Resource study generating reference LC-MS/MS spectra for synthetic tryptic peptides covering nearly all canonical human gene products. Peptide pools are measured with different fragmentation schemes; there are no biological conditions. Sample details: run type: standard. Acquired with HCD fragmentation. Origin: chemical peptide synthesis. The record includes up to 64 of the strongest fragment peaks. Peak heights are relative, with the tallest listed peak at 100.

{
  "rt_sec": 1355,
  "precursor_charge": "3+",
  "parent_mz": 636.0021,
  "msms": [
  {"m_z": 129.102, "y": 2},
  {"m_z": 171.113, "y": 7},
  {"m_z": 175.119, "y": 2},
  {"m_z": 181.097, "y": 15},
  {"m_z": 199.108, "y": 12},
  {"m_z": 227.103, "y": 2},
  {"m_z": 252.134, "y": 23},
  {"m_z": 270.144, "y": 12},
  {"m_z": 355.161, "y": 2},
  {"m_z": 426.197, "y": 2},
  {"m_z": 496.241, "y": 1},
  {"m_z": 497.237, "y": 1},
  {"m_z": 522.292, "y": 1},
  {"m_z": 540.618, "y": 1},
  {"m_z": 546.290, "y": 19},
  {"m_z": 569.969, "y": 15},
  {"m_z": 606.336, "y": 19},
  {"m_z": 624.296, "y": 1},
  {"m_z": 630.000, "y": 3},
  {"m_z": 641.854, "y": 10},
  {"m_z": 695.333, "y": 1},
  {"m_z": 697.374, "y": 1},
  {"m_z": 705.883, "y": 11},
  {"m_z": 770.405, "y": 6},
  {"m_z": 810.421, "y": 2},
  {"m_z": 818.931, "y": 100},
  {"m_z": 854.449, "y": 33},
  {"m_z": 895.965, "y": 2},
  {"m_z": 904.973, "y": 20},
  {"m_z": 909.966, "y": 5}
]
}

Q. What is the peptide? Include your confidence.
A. PTAPEQAPAPARPYQGVR
Probability: 99%

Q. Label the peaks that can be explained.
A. 171.11 = a2; 175.12 = y1; 181.10 = b2-18; 199.11 = b2; 227.10 = PE internal; 252.13 = b3-18; 270.14 = b3; 355.16 = PEQ internal; 426.20 = APEQ internal; 496.24 = b5; 522.29 = y9(2+); 546.29 = y15(3+); 569.97 = y16(3+); 606.34 = y11(2+); 624.30 = b6; 630.00 = precursor-18(3+); 641.85 = y12(2+); 695.33 = b7; 697.37 = y13-17(2+); 705.88 = y13(2+); 770.41 = y14(2+); 810.42 = y15-17(2+); 818.93 = y15(2+); 854.45 = y16(2+); 895.97 = y17-18(2+); 904.97 = y17(2+)